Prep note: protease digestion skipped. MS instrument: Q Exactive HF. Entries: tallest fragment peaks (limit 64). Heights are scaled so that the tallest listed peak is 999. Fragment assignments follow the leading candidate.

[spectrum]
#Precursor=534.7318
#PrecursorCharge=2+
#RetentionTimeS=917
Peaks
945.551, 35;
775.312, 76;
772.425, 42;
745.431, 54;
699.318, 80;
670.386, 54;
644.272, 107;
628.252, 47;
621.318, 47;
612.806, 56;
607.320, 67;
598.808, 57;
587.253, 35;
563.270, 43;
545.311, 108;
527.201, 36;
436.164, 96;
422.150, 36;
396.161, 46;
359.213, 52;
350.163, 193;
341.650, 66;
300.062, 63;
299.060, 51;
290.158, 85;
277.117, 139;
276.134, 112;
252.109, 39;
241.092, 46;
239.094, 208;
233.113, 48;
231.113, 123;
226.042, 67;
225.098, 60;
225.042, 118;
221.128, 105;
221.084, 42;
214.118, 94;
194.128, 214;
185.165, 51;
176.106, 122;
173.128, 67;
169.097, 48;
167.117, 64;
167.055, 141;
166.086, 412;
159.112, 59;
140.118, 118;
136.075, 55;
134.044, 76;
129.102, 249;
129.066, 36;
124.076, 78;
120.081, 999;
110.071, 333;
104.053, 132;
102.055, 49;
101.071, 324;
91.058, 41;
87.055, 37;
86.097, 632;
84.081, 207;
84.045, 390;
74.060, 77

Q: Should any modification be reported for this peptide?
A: No, none to report.

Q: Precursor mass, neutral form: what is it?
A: Neutral mass = 2 × (m/z − 1.00728) = 1067.449 Da.

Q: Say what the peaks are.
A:
| m/z | ion |
|---|---|
| 74.060 | imm T |
| 84.045 | imm Q-NH3 |
| 87.055 | imm N |
| 101.071 | imm Q |
| 104.053 | imm M |
| 110.071 | imm H |
| 120.081 | imm F |
| 166.086 | y1 |
| 221.128 | a2 |
| 231.113 | b2-H2O |
| 276.134 | y2-H2O |
| 277.117 | y2-NH3 |
| 396.161 | internal-SHNG |
| 587.253 | b5 |
| 644.272 | b6 |
| 775.312 | b7 |

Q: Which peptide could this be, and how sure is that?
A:
- FTSHNGMQF - 95%

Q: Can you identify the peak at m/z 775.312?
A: The signal at m/z 775.312 is annotated b7: the first 7 residues (FTSHNGM), charge 1+.